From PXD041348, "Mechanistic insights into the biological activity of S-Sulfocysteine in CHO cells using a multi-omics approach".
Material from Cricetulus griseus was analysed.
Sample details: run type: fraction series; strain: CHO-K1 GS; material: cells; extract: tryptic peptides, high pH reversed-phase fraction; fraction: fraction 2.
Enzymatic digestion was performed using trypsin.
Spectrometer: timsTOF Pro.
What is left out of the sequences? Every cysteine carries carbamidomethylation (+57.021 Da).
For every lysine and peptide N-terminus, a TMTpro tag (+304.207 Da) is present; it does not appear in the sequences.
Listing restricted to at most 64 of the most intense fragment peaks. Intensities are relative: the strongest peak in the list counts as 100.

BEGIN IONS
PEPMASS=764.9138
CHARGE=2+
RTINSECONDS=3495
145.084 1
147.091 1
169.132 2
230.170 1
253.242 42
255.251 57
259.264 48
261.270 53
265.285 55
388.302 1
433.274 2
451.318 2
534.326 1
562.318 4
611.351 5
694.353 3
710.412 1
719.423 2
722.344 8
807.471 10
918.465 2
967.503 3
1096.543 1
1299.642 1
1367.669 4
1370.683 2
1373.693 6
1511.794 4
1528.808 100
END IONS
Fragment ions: y1 +K (451.318); y2 +C (611.351); y3 +V (710.412); y4 +P (807.471); y5 +C (967.503); y6 +E (1096.543); b1 +Q (433.274); b2 +E (562.318); b3 +C (722.344); b5 +PV (918.465); a2 (534.326); a3 (694.353); p (1528.808)
Peptide: QECPVCK, probability 90%
PTMs: only the fixed ones; Chemical formula: C52[13C]14H111N13[15N]4O19S2; Calculated monoisotopic mass: 1527.8035 Da; Intensity explained: 34%; Backbone bonds with an ion: 6 of 6; Order not shown by the fragments: none